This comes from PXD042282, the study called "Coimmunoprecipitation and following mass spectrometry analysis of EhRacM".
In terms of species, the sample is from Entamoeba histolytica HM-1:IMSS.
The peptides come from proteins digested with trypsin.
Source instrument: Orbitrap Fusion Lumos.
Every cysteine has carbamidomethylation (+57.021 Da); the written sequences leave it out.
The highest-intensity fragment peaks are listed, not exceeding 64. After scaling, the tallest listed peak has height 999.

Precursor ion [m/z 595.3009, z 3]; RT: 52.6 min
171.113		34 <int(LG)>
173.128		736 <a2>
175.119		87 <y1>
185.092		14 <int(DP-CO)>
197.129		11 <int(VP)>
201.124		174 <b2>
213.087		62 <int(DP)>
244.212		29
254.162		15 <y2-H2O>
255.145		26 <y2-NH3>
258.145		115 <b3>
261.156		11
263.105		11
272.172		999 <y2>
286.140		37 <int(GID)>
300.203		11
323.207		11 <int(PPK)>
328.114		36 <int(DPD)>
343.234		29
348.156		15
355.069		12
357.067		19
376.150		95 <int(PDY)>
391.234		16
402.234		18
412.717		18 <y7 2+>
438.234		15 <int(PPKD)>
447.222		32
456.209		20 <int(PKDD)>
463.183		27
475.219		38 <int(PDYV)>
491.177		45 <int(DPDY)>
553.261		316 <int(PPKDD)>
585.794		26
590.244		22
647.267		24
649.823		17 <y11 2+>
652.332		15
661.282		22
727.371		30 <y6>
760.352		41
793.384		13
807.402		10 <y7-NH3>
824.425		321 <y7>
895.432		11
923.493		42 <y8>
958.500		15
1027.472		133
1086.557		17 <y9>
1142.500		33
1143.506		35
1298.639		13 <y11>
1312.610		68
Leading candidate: SLGIDPDYVPPKDDPR
How sure: 99%
PTMs: none
Formula: C79H122N20O27
Calculated monoisotopic mass: 1782.8788 Da
Precursor mass error: +1.1 ppm
Share of listed intensity explained: 83%
From protein: Rho GDP exchange inhibitor, putative (EHI_147570, C4M6L6)
Organism: Entamoeba histolytica
Residues the ladder does not order: S1-L2, I4-D5, P6-D7, P11-D14